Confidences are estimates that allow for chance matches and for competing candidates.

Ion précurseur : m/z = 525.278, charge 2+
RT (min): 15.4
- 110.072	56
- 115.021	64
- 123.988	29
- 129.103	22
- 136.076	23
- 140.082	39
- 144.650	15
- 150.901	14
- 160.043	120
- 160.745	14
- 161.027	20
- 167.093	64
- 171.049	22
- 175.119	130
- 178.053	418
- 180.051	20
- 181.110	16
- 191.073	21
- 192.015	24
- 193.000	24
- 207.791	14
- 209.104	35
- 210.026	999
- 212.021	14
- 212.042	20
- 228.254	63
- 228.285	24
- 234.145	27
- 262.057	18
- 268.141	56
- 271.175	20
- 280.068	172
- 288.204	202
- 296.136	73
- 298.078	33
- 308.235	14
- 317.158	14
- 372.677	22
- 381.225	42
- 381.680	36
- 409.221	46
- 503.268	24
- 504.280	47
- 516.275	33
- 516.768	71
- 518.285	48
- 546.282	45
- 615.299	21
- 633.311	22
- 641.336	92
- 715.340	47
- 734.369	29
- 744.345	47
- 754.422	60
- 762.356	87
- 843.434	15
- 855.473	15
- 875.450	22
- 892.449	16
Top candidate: (+57.02)-HTLHSEIR (toss-up, 60%) or H(+57.02)TLHSEIR (long shot, 30%)
Localization is not certain.
Precursor neutral mass: 1048.541 Da
Identified fragments, assuming the first: 110.072 -> imm. H, 167.093 -> a1, 175.119 -> y1, 268.141 -> a2, 271.175 -> y2-NH3, 288.204 -> y2, 296.136 -> b2, 317.158 -> b5²⁺, 372.677 -> b6-H2O²⁺, 381.225 -> a3, 381.680 -> b6²⁺, 409.221 -> b3, 504.280 -> y4, 516.275 -> precursor-H2O²⁺, 516.768 -> precursor-NH3²⁺, 518.285 -> a4, 546.282 -> b4, 615.299 -> b5-H2O, 633.311 -> b5, 641.336 -> y5, 744.345 -> b6-H2O, 754.422 -> y6, 762.356 -> b6, 855.473 -> y7, 875.450 -> b7

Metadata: Biological source: Temnothorax nylanderi. Protease for the digest: trypsin. Instrument and fragmentation method: Q Exactive HF, HCD.